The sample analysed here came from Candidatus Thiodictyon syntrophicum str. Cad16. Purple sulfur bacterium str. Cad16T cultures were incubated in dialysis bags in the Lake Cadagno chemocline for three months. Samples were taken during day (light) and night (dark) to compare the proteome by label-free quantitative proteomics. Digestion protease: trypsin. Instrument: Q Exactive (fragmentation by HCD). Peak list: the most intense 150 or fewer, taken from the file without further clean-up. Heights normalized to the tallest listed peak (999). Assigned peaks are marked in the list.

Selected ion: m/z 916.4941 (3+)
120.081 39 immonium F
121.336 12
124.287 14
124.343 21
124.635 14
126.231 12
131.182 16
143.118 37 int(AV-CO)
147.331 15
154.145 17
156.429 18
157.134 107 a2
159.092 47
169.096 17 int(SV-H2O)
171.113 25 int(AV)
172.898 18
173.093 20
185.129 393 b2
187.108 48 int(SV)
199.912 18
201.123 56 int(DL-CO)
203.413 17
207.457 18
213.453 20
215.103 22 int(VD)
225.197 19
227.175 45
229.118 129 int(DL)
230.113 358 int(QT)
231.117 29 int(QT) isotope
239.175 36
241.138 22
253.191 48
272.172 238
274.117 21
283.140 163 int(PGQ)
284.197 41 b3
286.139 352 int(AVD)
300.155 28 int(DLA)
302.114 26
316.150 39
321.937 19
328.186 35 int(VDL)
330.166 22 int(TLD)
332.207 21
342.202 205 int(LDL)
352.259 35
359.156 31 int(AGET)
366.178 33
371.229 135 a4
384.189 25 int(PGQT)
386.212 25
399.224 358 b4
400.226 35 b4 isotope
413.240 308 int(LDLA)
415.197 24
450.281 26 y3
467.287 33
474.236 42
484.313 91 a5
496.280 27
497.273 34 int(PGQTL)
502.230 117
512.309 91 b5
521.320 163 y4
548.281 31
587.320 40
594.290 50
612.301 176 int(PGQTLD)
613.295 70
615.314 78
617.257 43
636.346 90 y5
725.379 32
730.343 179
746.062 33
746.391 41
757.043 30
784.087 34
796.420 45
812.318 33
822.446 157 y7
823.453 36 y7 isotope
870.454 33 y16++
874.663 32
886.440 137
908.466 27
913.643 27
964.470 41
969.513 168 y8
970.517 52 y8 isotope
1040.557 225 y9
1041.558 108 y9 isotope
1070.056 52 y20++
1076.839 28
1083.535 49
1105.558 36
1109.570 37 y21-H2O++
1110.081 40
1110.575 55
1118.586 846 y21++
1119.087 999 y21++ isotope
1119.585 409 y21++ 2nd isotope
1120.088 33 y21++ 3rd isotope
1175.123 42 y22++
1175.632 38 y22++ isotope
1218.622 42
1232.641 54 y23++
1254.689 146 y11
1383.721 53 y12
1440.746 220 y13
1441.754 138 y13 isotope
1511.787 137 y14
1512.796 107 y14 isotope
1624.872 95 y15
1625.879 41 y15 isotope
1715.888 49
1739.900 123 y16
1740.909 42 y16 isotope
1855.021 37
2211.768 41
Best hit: IAVDLPGQTLDLAGETIAFSVDAFRK
Match confidence: 0.99
Molecular formula: C124H199N31O39
Explained intensity: 76%
Backbone bonds with an ion: 17 of 25
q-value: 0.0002
Protein: 3-isopropylmalate dehydratase small subunit (leuD, A0A2K8U727)
Protein positions: 150-175
Neutral mass: 2746.460 Da
Residues whose order the peaks leave open: I1-A2, G7-L10, T16-I17, S20-V21, F24-K26